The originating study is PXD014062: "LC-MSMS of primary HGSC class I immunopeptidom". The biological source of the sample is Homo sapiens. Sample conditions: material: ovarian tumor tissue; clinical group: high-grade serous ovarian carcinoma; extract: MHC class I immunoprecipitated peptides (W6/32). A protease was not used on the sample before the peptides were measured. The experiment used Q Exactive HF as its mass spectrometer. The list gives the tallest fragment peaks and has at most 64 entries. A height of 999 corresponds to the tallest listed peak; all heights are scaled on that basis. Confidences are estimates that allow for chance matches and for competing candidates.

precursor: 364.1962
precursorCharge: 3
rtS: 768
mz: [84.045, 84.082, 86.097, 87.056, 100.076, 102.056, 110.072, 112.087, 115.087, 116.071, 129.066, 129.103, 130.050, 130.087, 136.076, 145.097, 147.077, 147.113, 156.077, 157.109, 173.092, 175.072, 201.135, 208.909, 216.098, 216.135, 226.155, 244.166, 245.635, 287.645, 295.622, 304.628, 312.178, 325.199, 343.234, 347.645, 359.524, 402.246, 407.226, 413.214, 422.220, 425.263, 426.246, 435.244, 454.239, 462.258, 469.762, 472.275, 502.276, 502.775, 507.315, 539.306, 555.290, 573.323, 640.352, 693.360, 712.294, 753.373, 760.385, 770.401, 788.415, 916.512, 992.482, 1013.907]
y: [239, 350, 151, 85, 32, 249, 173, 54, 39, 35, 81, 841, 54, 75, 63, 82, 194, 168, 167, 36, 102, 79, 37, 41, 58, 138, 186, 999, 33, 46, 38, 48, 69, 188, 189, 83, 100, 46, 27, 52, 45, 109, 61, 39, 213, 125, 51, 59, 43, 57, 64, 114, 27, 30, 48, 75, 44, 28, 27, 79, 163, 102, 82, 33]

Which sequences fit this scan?
SSKSQTEVPK
Reliability: 99%

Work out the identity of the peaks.
244.166 [y(2)] | 129.103 [y(1)-H2O] | 84.082 [immonium K-NH3] | 102.056 [immonium E] | 84.045 [immonium E-H2O] | 147.077 [a(2)] | 343.234 [y(3)] | 226.155 [y(2)-H2O] | 147.113 [y(1)] | 788.415 [y(7)] | 916.512 [y(8)] | 175.072 [b(2)] | 770.401 [y(7)-H2O] | 130.087 [y(1)-NH3] | 472.275 [y(4)] | 502.276 [y(9)(2+)] | 573.323 [y(5)]

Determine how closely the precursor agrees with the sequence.
The theoretical m/z is 364.1961, which gives an error of +0.2 ppm.